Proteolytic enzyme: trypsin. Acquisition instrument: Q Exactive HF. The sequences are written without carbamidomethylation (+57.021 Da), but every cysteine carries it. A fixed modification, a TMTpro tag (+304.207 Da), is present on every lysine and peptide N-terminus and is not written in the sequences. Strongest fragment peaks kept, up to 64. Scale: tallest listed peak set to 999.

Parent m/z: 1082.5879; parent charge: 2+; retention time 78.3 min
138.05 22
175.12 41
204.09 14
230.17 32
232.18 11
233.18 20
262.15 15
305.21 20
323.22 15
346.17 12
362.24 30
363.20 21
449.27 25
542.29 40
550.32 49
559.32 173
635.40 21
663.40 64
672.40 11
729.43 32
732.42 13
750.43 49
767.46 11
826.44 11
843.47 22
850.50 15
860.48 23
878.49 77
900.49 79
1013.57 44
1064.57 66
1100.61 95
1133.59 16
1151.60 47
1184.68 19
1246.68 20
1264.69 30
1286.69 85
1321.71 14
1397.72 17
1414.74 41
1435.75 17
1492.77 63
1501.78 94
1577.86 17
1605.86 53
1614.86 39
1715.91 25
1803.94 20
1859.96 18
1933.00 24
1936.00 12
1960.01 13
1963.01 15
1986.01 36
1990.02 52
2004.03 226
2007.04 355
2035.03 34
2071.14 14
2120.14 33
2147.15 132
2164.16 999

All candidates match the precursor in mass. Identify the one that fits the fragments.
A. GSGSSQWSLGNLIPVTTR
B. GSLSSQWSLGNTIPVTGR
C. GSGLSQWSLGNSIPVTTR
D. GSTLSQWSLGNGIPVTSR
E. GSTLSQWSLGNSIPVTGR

D fits best. A count of matched b and y ions gives 5 for A, 5 for B, 5 for C, 28 for D and 23 for E.

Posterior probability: 99%
Fragment annotation: 175.12 y1, 262.15 y2, 363.20 y3, 559.32 y5, 672.40 y6, 729.43 y7, 843.47 y8, 900.49 y9, 1013.57 y10, 1100.61 y11, 1286.69 y12, 1414.74 y13, 1501.78 y14, 1614.86 y15, 1715.91 y16, 362.24 b1, 449.27 b2, 550.32 b3, 663.40 b4, 750.43 b5, 878.49 b6, 1064.57 b7, 1151.60 b8, 1264.69 b9, 1321.71 b10, 1435.75 b11, 1492.77 b12, 1605.86 b13, 346.17 y3-NH3, 542.29 y5-NH3, 826.44 y8-NH3, 1397.72 y13-NH3, 732.42 b5-H2O, 860.48 b6-H2O, 1133.59 b8-H2O, 1246.68 b9-H2O, 635.40 a4, 850.50 a6, 1577.86 a13, 2164.16 prec, 305.21 cleaved tag